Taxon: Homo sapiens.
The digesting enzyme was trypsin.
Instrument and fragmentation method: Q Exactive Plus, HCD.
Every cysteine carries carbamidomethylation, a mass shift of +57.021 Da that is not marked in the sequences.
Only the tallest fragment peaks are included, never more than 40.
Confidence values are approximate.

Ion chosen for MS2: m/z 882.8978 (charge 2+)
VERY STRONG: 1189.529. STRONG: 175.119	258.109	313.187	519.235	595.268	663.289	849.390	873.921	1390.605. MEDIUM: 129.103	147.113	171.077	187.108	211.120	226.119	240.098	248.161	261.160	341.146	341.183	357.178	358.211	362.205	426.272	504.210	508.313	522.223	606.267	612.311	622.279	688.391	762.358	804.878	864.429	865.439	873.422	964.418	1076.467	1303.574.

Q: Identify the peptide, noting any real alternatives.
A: TSSVSNPQDSVGSPCSR
Assignment confidence: 0.99

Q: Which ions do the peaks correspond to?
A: 175.12 -> y1, 519.24 -> y4, 606.27 -> y5, 663.29 -> y6, 762.36 -> y7, 849.39 -> y8, 964.42 -> y9, 1189.53 -> y11, 595.27 -> y11^2, 1303.57 -> y12, 1390.61 -> y13, 171.08 -> b2-H2O, 258.11 -> b3-H2O, 357.18 -> b4-H2O, 187.11 -> internal SV, 226.12 -> internal PQ, 341.15 -> internal PQD, 341.18 -> internal VGSP

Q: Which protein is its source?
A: Paxillin (PXN, P49023), residues 94 to 110.

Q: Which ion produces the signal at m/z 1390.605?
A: The peak at m/z 1390.605 comes from y13, that is, the last 13 residues (SNPQDSVGSPCSR), charge 1+.